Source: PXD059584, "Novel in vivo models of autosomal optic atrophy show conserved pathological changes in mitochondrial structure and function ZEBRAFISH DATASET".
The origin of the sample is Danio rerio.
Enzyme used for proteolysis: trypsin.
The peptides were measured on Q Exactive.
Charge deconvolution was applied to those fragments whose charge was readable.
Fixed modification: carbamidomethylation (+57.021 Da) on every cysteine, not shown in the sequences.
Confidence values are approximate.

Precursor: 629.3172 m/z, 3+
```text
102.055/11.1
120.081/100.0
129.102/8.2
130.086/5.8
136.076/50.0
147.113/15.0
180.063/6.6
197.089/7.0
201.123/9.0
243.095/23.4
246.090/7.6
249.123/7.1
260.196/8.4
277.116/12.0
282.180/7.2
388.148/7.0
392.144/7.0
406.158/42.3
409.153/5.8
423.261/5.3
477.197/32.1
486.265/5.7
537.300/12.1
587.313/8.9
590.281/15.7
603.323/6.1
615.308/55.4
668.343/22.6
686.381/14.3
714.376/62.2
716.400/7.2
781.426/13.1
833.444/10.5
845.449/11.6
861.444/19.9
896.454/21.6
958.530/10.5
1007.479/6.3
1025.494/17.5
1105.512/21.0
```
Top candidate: LRSEEVFEDLMNYLK 99%
Mods: none
Matched intensity: 74%
Bond coverage: 11 of 14
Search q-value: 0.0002
Taxon: Danio rerio
Order not fixed by the main ion series: L1-E4
Peaks accounted for:
120.081 imm F
714.376 b6
615.308 b5
136.076 imm Y
668.343 y5
896.454 y7
1105.512 b9
861.444 b7
1025.494 y8
147.113 y1
686.381 a6
781.426 y6
537.300 y4
277.116 int FE
102.055 imm E
833.444 a7
587.313 a5
260.196 y2
129.102 y1-H2O
246.090 int MN
249.123 int FE-CO
392.144 int FED
1007.479 y8-H2O
130.086 y1-NH3
409.153 int MNY
486.265 b4
423.261 y3